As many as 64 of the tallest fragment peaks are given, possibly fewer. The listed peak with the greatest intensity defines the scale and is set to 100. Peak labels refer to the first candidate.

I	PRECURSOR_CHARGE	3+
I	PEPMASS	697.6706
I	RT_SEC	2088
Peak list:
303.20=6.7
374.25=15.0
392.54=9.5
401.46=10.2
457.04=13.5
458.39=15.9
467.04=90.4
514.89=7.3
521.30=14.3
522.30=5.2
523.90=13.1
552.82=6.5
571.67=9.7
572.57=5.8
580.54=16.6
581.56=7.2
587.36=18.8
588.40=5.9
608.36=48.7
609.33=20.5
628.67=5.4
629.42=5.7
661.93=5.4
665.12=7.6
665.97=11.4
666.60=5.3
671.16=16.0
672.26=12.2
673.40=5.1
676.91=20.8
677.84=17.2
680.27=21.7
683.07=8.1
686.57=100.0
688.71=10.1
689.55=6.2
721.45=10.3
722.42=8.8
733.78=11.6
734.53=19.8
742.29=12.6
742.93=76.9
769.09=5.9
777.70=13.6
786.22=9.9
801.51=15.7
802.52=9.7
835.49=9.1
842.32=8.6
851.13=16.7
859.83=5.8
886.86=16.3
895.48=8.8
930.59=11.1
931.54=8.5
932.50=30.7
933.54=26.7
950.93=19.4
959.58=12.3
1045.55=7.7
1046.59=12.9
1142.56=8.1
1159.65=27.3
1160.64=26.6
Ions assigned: 303.20 = y2 | 374.25 = y3 | 521.30 = y4 | 608.36 = y5 | 721.45 = y6 | 835.49 = y7 | 932.50 = y8 | 467.04 = y8^2 | 1046.59 = y9 | 523.90 = y9^2 | 587.36 = b3 | 801.51 = b5 | 930.59 = b6 | 1045.55 = b7 | 1159.65 = b8 | 580.54 = b8^2 | 786.22 = b12^2 | 514.89 = y9-18^2 | 676.91 = b10-18^2 | 522.30 = y4 M+1 | 588.40 = b3 M+1 | 609.33 = y5 M+1 | 802.52 = b5 M+1
Potential peptides: {"(+229.16)-ENNLTEDNPNLSM(+15.99)AQR": 0.99}
Monoisotopic mass: 2089.9901 Da; Error: -0.1 ppm; Share of listed intensity explained: 41%; Backbone bonds with an ion: 11 of 15; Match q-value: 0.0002; Order not shown by the fragments: E1-N3, L4-T5, Q15-R16

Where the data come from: Organism of origin: Homo sapiens. Sample conditions: run type: fraction series; strain: Jurkat; material: cells; health: T-cell acute lymphoblastic leukemia cell line; time: 4 hours; tmt channels: vehicle (DMSO) x3, ALV1 1 µM, ALV2 1 µM; fraction: 16. Protease used: trypsin. MS instrument: Orbitrap Fusion Lumos | fragmentation: CID. Fragment tolerance: 0.5 m/z.